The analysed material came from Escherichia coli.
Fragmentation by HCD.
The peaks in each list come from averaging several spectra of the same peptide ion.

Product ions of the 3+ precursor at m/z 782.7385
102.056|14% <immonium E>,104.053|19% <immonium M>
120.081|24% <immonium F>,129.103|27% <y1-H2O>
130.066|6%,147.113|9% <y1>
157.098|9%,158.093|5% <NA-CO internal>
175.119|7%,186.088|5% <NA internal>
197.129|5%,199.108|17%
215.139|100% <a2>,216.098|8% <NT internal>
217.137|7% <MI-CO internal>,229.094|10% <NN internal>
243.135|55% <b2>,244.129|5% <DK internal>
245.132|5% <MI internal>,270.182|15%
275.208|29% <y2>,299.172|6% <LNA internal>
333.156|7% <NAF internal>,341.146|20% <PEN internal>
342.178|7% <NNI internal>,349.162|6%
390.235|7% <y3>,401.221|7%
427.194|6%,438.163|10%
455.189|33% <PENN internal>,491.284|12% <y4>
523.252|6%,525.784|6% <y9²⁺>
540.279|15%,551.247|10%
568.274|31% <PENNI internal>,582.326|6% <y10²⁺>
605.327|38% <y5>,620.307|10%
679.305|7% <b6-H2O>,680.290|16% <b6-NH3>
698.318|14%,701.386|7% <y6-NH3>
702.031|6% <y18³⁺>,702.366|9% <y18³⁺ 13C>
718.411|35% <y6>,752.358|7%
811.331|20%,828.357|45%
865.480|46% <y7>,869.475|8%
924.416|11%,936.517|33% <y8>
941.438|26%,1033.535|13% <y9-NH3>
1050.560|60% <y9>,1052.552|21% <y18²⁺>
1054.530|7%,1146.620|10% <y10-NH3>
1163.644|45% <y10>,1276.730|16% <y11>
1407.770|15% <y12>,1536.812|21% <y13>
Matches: {"IEPENNIEMILNAFINTDKK": "99%"}
Mods: none
Formula: C103H168N26O34S
Order taken from the database: I1-E2, P3-I7